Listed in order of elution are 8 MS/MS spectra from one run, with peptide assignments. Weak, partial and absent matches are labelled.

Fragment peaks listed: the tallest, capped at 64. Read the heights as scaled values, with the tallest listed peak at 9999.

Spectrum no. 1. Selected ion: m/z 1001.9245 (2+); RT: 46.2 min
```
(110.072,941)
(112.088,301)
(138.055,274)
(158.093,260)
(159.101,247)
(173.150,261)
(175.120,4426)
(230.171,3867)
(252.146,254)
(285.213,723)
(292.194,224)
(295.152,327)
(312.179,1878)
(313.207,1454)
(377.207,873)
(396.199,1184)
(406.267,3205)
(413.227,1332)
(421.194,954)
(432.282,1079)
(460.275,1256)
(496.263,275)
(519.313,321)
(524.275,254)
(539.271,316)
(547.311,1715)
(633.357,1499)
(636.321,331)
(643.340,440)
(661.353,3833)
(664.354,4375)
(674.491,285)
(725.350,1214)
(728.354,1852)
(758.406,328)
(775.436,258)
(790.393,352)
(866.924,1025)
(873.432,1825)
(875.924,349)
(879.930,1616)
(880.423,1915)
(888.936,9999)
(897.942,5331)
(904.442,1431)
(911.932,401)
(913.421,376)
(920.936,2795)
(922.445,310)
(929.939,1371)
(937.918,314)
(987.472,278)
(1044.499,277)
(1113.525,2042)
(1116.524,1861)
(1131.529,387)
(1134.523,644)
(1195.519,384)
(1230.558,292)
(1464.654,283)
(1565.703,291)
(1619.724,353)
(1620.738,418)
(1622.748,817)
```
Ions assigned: 175.120 -> y1+ | 312.179 -> y2+ | 413.227 -> y3+ | 728.354 -> y6+ | 377.207 -> b1+ | 524.275 -> b2+ | 725.350 -> b4+ | 158.093 -> y1-NH3+ | 295.152 -> y2-NH3+ | 396.199 -> y3-NH3+ | 496.263 -> y4-CH4SO+ | 664.354 -> y6-CH4SO+ | 460.275 -> b2-CH4SO+ | 547.311 -> b3-CH4SO+ | 661.353 -> b4-CH4SO+ | 758.406 -> b5-CH4SO+ | 873.432 -> b6-CH4SO+ | 987.472 -> b7-CH4SO+ | 1044.499 -> b8-CH4SO+ | 110.072 -> imm. H | 112.088 -> imm. R-NH3 | 230.171 -> tag ion
Top candidate: (tmt)-M(ox)FSNPDNGS(ph)PAM(ox)THR (0.98)
Molecular formula: C76[13C]4H125N23[15N]O30PS2 | Bond coverage: 7 of 14 | Source protein: Electrogenic sodium bicarbonate cotransporter 1 (Slc4a4, O88343) | Location: 237-251

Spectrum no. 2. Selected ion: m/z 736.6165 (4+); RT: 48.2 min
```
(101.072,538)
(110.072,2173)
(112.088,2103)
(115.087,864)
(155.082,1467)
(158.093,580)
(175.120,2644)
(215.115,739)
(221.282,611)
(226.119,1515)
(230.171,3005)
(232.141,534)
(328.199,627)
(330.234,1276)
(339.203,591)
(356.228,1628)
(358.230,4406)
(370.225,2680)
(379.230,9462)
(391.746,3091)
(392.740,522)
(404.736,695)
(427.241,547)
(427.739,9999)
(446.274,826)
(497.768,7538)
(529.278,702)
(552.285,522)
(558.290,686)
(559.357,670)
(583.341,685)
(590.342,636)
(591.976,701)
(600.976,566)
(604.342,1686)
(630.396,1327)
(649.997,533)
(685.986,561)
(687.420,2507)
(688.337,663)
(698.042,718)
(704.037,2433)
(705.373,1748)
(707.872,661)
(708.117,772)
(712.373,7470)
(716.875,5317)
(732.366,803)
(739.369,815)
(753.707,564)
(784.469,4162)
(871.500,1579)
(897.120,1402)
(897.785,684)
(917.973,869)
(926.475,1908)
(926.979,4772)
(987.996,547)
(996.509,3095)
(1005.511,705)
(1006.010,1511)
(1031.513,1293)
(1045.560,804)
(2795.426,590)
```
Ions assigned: 175.120 -> y1+ | 232.141 -> y2+ | 446.274 -> y4+ | 559.357 -> y5+ | 630.396 -> y6+ | 687.420 -> y7+ | 784.469 -> y8+ | 392.740 -> y8++ | 871.500 -> y9+ | 1045.560 -> y11+ | 926.475 -> y19++ | 358.230 -> b1+ | 583.341 -> b3+ | 370.225 -> b4++ | 427.739 -> b5++ | 158.093 -> y1-NH3+ | 215.115 -> y2-NH3+ | 328.199 -> y3-NH3+ | 917.973 -> y19-NH3++ | 996.509 -> y21-H3PO4++ | 497.768 -> b7-H3PO4++ | 987.996 -> b17-H3PO4++ | 1031.513 -> b18-H3PO4++ | 330.234 -> a1+ | 732.366 -> precursor-NH3++++ | 155.082 -> int. PG | 226.119 -> int. PQ | 339.203 -> int. PGAL | 101.072 -> imm. Q | 110.072 -> imm. H | 112.088 -> imm. R-NH3 | 230.171 -> tag ion
Top candidate: (tmt)-QPQRDAS(ph)PGRGSHSQSSSPGALTLGR (0.98)
Molecular formula: C114[13C]4H197N41[15N]O44P | Bond coverage: 14 of 25 | Source protein: Synapsin-1 (Syn1, O88935) | Location: 421-446

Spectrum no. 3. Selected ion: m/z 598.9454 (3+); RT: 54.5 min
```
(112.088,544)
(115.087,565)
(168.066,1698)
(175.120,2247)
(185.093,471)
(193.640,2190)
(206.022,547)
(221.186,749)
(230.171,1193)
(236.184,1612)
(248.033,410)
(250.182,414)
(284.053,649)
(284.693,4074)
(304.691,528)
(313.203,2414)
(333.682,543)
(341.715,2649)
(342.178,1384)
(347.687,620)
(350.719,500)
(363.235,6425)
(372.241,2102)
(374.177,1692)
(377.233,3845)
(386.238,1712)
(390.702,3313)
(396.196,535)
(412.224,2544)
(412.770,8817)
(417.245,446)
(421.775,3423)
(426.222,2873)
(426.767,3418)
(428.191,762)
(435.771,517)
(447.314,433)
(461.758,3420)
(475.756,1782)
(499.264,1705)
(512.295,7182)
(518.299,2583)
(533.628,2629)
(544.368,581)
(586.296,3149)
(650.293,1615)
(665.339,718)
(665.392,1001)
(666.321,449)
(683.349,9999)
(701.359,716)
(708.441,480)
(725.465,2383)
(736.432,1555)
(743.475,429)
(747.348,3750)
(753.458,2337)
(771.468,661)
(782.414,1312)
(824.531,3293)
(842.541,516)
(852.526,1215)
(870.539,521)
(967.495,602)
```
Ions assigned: 175.120 -> y1+ | 193.640 -> b1++ | 250.182 -> b2++ | 333.682 -> b3++ | 390.702 -> b5++ | 426.222 -> b6++ | 475.756 -> b7++ | 650.293 -> y6-H3PO4+ | 747.348 -> y7-H3PO4+ | 374.177 -> y7-H3PO4++ | 284.693 -> b3-H3PO4++ | 313.203 -> b4-H3PO4++ | 341.715 -> b5-H3PO4++ | 753.458 -> b6-H3PO4+ | 377.233 -> b6-H3PO4++ | 852.526 -> b7-H3PO4+ | 426.767 -> b7-H3PO4++ | 112.088 -> imm. R-NH3 | 230.171 -> tag ion
Top candidate: (tmt)-RLS(ph)GGAVPSAS(ph)M(ox)TR (0.40) / (tmt)-RLS(ph)GGAVPS(ph)ASM(ox)TR (0.35) / (tmt)-RLS(ph)GGAVPSASM(ox)T(ph)R (0.20)
Source protein: Protein NDRG4 (Ndrg4, Q8BTG7) | Location: 296-309

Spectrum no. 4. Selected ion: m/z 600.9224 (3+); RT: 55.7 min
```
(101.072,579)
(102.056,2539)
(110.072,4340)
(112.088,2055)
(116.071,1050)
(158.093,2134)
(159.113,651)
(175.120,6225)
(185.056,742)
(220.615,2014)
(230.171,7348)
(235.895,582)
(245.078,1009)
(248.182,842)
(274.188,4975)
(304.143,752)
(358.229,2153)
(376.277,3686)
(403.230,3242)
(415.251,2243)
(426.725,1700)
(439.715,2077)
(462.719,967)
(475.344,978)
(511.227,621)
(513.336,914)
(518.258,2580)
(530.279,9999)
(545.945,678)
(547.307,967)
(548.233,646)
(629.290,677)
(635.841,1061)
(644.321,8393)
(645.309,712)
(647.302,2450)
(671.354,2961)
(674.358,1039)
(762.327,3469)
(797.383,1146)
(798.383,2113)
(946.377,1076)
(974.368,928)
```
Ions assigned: 175.120 -> y1+ | 274.188 -> y2+ | 403.230 -> y3+ | 518.258 -> y4+ | 647.302 -> y5+ | 762.327 -> y6+ | 358.229 -> b1+ | 415.251 -> b2+ | 530.279 -> b3+ | 644.321 -> b4+ | 158.093 -> y1-NH3+ | 629.290 -> y5-H2O+ | 946.377 -> y8-H3PO4+ | 245.078 -> int. DE | 101.072 -> imm. Q | 102.056 -> imm. E | 112.088 -> imm. R-NH3 | 230.171 -> tag ion
Top candidate: (tmt)-QGDNIS(ph)DDEDEVR (0.99)
Molecular formula: C65[13C]4H111N19[15N]O34P | Bond coverage: 10 of 12

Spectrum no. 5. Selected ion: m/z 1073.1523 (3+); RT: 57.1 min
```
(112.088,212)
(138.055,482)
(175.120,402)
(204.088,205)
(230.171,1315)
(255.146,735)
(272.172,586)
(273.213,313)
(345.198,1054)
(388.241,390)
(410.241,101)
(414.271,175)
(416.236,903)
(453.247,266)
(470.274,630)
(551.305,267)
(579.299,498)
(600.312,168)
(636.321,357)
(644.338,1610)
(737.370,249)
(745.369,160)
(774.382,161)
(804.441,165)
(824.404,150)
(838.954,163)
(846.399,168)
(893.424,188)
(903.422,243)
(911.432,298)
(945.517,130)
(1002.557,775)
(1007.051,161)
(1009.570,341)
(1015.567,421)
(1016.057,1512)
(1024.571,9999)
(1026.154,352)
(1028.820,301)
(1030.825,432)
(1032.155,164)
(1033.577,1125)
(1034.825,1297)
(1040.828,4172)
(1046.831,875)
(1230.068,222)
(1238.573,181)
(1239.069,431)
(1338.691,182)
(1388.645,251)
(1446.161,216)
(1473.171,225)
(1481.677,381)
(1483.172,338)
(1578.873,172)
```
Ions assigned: 175.120 -> y1+ | 272.172 -> y2+ | 470.274 -> y4+ | 644.338 -> y6+ | 846.399 -> y8+ | 903.422 -> y9+ | 345.198 -> b1+ | 416.236 -> b2+ | 579.299 -> b3+ | 636.321 -> b4+ | 737.370 -> b5+ | 824.404 -> b6+ | 911.432 -> b7+ | 255.146 -> y2-NH3+ | 453.247 -> y4-NH3+ | 745.369 -> y12-H3PO4++ | 893.424 -> b7-H2O+ | 1238.573 -> b21-H3PO4++ | 1473.171 -> b26-H3PO4++ | 388.241 -> a2+ | 551.305 -> a3+ | 112.088 -> imm. R-NH3 | 230.171 -> tag ion | 1239.069 -> b21-H3PO4++ isotope
Top candidate: (tmt)-DAYGTSSLSSSSNSGS(ph)C(cam)K(tmt)GSDSSPTPR (0.60) / (tmt)-DAYGTSSLS(ph)SSSNSGSC(cam)K(tmt)GSDSSPTPR (0.10) / (tmt)-DAYGTSSLSSSSNS(ph)GSC(cam)K(tmt)GSDSSPTPR (0.05) / (tmt)-DAYGTSSLSS(ph)SSNSGSC(cam)K(tmt)GSDSSPTPR (0.05) / something unlisted (0.20)
Source protein: Syntaphilin (Snph, Q80U23) | Location: 27-53

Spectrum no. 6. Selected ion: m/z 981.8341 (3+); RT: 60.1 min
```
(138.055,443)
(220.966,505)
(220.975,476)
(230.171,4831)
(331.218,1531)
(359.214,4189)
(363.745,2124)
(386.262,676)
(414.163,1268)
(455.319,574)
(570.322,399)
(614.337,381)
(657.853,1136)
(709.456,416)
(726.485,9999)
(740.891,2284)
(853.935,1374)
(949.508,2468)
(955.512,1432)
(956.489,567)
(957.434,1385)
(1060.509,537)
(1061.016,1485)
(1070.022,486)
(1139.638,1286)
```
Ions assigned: 726.485 -> y4+ | 363.745 -> y4++ | 1139.638 -> y9+ | 570.322 -> y9++ | 359.214 -> b1+ | 957.434 -> b7+ | 657.853 -> b8++ | 709.456 -> y4-NH3+ | 740.891 -> b10-H3PO4++ | 853.935 -> b12-H3PO4++ | 1060.509 -> b17-H3PO4++ | 331.218 -> a1+ | 414.163 -> int. PGSGD | 455.319 -> int. K(tmt)P | 230.171 -> tag ion
Top candidate: (tmt)-EPGEEADK(tmt)PS(ph)PEPGSGDPK(tmt)PR (0.90)
Molecular formula: C115[13C]12H203N29[15N]3O45P | Bond coverage: 5 of 20 | Source protein: Opioid growth factor receptor-like protein 1 (Ogfrl1, Q8VE52) | Location: 373-393

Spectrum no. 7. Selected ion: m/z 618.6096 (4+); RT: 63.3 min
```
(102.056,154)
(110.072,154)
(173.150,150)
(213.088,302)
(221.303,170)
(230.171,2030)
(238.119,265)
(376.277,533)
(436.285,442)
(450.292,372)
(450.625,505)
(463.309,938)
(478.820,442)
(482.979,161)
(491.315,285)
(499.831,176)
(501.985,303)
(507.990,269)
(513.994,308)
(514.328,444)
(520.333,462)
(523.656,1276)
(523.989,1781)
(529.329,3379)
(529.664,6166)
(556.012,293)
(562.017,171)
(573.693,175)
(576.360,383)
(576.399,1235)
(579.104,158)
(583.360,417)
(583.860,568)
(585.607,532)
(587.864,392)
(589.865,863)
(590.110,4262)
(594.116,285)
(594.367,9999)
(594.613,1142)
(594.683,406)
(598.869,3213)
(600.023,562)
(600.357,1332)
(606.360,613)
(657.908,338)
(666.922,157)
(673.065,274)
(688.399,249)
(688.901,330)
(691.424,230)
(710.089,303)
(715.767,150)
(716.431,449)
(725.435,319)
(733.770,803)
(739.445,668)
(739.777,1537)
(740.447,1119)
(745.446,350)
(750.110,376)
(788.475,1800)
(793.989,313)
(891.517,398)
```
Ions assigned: 376.277 -> y1+ | 463.309 -> y2+ | 576.399 -> y3+ | 691.424 -> y4+ | 788.475 -> y5+ | 499.831 -> b5++ | 450.292 -> b8+++ | 688.399 -> y11-H3PO4++ | 491.315 -> b5-NH3++ | 594.116 -> precursor-H3PO4++++ | 230.171 -> tag ion | 450.625 -> b8+++ isotope | 688.901 -> y11-H3PO4++ isotope
Top candidate: (tmt)-K(tmt)GPTRPPRPGT(ph)PDLSK(tmt) (0.90)
Molecular formula: C98[13C]12H187N27[15N]3O31P | Bond coverage: 7 of 15 | Source protein: WD repeat-containing protein 7 (Wdr7, Q920I9) | Location: 916-931

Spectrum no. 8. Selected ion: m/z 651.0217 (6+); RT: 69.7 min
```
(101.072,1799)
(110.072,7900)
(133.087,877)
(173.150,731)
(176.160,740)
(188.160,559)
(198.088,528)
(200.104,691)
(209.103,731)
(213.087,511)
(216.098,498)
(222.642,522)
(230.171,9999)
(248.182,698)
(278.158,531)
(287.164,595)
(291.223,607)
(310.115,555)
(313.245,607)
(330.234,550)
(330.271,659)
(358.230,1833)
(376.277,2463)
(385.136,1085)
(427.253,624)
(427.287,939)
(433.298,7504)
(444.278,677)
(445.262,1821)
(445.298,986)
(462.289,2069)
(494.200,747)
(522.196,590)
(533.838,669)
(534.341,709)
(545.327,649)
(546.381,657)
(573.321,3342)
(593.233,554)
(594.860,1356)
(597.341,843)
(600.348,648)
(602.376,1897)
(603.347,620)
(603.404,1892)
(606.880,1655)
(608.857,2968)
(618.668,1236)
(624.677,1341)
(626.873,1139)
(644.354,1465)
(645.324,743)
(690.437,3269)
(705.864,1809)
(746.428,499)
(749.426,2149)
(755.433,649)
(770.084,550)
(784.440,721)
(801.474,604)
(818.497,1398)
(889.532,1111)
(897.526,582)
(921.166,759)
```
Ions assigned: 376.277 -> y1+ | 433.298 -> y2+ | 546.381 -> y3+ | 603.404 -> y4+ | 690.437 -> y5+ | 818.497 -> y6+ | 889.532 -> y7+ | 358.230 -> b1+ | 445.262 -> b2+ | 573.321 -> b3+ | 644.354 -> b4+ | 608.857 -> b7++ | 801.474 -> y6-NH3+ | 427.253 -> b2-H2O+ | 600.348 -> b7-NH3++ | 749.426 -> b10-H3PO4++ | 330.234 -> a1+ | 545.327 -> a3+ | 198.088 -> int. SQ-H2O | 200.104 -> int. QA | 209.103 -> int. HA | 216.098 -> int. SQ | 310.115 -> int. GDH | 427.287 -> int. SK(tmt)-H2O | 445.298 -> int. SK(tmt) | 784.440 -> int. PEK(tmt)AE | 897.526 -> int. PEK(tmt)AEL | 101.072 -> imm. Q | 110.072 -> imm. H | 230.171 -> tag ion
Top candidate: (tmt)-QSQAQSK(tmt)PTT(ph)PEK(tmt)AELPNGDHAQSGLGK(tmt) (0.75) / (tmt)-QSQAQSK(tmt)PT(ph)TPEK(tmt)AELPNGDHAQSGLGK(tmt) (0.15) / something unlisted (0.10)
Source protein: Brefeldin A-inhibited guanine nucleotide-exchange protein 2 (Arfgef2, A2A5R2) | Location: 235-262

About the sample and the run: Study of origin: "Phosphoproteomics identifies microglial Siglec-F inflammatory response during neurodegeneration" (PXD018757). Organism: Mus musculus. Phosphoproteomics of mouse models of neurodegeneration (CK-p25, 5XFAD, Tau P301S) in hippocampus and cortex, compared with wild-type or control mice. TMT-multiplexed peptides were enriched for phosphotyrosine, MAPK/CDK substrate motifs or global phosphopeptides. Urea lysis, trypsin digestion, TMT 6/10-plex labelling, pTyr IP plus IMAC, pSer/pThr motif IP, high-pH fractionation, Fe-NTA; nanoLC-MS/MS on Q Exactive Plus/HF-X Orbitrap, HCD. Sample conditions: method: TMT labelled, phosphopeptide enrichment, LC-MS/MS. Protease used: trypsin. Tandem mass spectra were obtained by HCD.